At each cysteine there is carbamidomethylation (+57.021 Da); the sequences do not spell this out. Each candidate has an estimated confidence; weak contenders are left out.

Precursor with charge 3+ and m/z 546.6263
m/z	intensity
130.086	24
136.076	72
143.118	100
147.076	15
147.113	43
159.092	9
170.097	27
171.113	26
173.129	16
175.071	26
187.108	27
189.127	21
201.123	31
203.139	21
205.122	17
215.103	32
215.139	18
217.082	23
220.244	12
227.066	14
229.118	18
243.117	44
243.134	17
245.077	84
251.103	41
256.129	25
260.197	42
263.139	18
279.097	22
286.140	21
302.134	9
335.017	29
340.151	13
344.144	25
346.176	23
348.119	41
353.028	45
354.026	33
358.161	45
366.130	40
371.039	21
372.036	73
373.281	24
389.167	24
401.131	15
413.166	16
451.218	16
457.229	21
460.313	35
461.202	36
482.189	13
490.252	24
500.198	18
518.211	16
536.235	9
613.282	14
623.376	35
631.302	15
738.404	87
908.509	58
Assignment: SSVDELVGIDYSLLK
Confidence: high
Next best: nothing close
Precursor error: +0.7 ppm
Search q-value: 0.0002
Protein match: Phospholipid transfer protein (PLTP, F7CR03)
Protein's organism: Equus caballus
Observed mass: 1636.857 Da
Order taken from the database: V3-D4, L6-V7, G8-I9
Explained peaks:
m/z 130.09: y1-NH3
m/z 136.08: immonium Y
m/z 147.08: a2
m/z 147.11: y1
m/z 175.07: b2
m/z 256.13: b3-H2O
m/z 260.20: y2
m/z 286.14: int(GID)
m/z 302.13: int(SVD)
m/z 340.15: int(DEL-H2O)
m/z 344.14: int(VDE)
m/z 348.12: int(DYS-H2O)
m/z 358.16: int(DEL)
m/z 366.13: int(DYS)
m/z 373.28: y3
m/z 389.17: b4
m/z 457.23: int(VDEL)
m/z 460.31: y4
m/z 500.20: b5-H2O
m/z 518.21: b5
m/z 613.28: b6-H2O
m/z 623.38: y5
m/z 738.40: y6
m/z 908.51: y8

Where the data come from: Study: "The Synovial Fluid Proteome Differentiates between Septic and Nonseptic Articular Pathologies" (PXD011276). Biological source: Equus caballus. The sample: material: synovial fluid; health: osteochondrosis; extract: ProteoMiner low-abundance protein enrichment, on-bead tryptic digest. enzyme=trypsin. Spectra from Q Exactive.